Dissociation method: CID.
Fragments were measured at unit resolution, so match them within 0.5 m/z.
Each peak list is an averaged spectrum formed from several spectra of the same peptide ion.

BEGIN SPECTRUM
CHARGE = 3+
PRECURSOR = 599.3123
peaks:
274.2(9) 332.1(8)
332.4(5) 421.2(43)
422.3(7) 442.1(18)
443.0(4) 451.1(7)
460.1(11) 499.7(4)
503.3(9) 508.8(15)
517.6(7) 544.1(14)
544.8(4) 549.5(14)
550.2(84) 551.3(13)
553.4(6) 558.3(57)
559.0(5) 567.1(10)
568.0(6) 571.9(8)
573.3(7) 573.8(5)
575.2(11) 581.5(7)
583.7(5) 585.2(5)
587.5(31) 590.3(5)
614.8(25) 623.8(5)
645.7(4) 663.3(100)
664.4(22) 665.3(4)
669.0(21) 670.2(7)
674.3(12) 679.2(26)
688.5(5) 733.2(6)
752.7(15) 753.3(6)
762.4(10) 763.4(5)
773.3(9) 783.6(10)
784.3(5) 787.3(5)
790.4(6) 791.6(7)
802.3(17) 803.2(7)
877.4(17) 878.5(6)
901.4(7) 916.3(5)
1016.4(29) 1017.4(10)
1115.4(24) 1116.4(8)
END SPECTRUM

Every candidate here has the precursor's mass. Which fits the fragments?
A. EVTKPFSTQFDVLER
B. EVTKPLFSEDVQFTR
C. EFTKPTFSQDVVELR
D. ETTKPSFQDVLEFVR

The answer is D, ETTKPSFQDVLEFVR. Matches (b and y ions) = 3 for A, 5 for B, 1 for C and 17 for D.

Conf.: 99%
Peaks accounted for: y2 +VR 274.2, y3 +F 421.2, y4 +E 550.2, y5 +L 663.3, y6 +V 762.4, y7 +D 877.4, y8^2 +Q 503.3, y11^2 +PSF 669.0, y13^2 +TK 783.6, b3 +ETT 332.1, b9^2 517.6, b10^2 +V 567.1, b11^2 +L 623.8, b12^2 +E 688.5, b4-H2O 442.1, b7-H2O 773.3, b8-H2O 901.4, b9-H2O 1016.4, b9-H2O^2 508.8, b10-H2O^2 558.3, b11-H2O^2 614.8, b12-H2O^2 679.2, b14-H2O^2 802.3, b4 or b8^2 460.1, y3 M+1 422.3, b4-H2O M+1 443.0, y4 M+1 551.3, y5 M+1 664.4, y6 M+1 763.4, y7 M+1 878.5, b9-H2O M+1 1017.4